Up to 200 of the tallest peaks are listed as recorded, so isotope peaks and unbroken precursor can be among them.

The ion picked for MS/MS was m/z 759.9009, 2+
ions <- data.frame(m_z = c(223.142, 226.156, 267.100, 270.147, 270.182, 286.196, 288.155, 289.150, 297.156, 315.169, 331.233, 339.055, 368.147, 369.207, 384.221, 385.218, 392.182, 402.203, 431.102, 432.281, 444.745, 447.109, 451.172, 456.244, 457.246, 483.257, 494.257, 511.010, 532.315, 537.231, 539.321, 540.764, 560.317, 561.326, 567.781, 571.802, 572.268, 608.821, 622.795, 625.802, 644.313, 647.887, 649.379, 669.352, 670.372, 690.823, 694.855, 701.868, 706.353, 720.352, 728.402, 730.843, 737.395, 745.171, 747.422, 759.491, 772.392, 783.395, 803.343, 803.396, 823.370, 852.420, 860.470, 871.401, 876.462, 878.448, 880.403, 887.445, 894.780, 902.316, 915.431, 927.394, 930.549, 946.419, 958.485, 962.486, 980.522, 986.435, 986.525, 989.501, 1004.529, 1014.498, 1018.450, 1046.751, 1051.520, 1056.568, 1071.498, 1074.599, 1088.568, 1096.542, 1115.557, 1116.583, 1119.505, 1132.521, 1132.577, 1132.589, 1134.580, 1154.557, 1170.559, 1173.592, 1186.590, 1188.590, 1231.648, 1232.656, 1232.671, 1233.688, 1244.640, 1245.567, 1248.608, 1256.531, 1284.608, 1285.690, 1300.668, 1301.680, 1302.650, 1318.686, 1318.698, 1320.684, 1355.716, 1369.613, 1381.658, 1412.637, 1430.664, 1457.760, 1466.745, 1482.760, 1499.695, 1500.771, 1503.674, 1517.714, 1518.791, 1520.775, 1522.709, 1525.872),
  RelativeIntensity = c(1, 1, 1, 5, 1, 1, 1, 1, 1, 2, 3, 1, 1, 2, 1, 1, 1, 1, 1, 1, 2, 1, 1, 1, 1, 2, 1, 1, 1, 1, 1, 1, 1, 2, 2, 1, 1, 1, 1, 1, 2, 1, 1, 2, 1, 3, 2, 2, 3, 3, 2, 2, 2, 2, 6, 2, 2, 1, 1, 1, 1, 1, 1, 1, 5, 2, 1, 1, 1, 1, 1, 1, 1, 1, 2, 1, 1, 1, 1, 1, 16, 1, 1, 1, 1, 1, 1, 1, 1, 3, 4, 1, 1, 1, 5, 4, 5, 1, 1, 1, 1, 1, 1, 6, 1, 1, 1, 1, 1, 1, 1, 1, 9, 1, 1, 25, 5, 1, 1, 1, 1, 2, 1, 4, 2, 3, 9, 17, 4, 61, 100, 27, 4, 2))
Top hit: SISVQQEK(cm)ETIAK
Estimated confidence: 0.75
Alternatives: nothing close
Ion assignments:
- b3-H2O+, 270.147
- b3+, 288.155
- internal-SVQ-H2O, 297.156
- internal-SVQ, 315.169
- y3+, 331.233
- b4-H2O+, 369.207
- y4+, 432.281
- y8-NH3++, 494.257
- y5+, 561.326
- internal-QQEK(cm), 572.268
- y6+, 747.422
- b7+, 772.392
- y7+, 876.462
- b8+, 958.485
- y8-H2O+, 986.525
- y8+, 1004.529
- y9-NH3+, 1115.557
- y9+, 1132.589
- b10-H2O+, 1170.559
- b10+, 1188.590
- y10+, 1231.648
- y11-H2O+, 1300.668
- y11-H2O+ isotope, 1301.680
- y11+, 1318.686

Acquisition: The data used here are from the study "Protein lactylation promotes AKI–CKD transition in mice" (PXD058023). The sample was taken from Mus musculus. Conditions of this sample: material: kidney. For digestion, trypsin was used. Measured on timsTOF Pro. Processing: isotope clusters collapsed and converted to charge 1; other peaks left as measured.